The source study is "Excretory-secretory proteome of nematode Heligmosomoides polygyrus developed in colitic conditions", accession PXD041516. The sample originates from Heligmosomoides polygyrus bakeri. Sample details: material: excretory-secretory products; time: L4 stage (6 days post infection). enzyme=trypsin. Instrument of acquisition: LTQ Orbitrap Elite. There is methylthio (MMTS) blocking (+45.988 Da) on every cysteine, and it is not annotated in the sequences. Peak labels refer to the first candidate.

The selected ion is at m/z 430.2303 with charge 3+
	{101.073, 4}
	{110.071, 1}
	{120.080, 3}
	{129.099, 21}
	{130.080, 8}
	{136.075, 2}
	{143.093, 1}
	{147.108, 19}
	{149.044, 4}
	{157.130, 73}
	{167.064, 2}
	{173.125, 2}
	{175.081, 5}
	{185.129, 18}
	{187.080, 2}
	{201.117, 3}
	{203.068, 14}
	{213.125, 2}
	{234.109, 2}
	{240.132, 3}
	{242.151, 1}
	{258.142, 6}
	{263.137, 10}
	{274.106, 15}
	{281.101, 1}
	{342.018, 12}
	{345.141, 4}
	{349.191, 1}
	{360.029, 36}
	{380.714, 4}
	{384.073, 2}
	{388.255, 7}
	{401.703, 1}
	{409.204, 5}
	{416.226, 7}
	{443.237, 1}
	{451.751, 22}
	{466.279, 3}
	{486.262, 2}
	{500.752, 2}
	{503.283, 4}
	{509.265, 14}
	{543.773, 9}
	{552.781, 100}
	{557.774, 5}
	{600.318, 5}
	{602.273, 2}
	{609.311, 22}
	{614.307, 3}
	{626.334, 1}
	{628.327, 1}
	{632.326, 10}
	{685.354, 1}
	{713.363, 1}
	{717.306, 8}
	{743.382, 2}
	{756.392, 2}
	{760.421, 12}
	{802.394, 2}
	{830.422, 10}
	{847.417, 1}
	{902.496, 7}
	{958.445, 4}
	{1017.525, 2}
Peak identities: 552.781 y10++; 451.751 y8++; 185.129 b2; 274.106 int. SDA; 509.265 y9++; 203.068 int. SD; 760.421 y6; 632.326 y5; 543.773 y10-H2O++; 388.255 y3; 902.496 y8; 600.318 y11-H2O++; 345.141 int. SDAA; 503.283 y4; 380.714 y6++; 1017.525 y9; 500.752 y9-NH3++; 242.151 int. LQ; 443.237 y8-NH3++
Sequence: ALSDAAKEDLQK
Probability: 0.99
Mods: none; Precursor mass error: +1.6 ppm; Backbone bonds with an ion: 7 of 11; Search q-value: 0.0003; Protein match: Fatty-acid and retinol-binding protein 1 (HPBE_LOCUS23575, A0A183GLK6); Taxon: Heligmosomoides polygyrus; Neutral mass: 1287.669 Da; Order taken from the database: A1-L2, L10-K12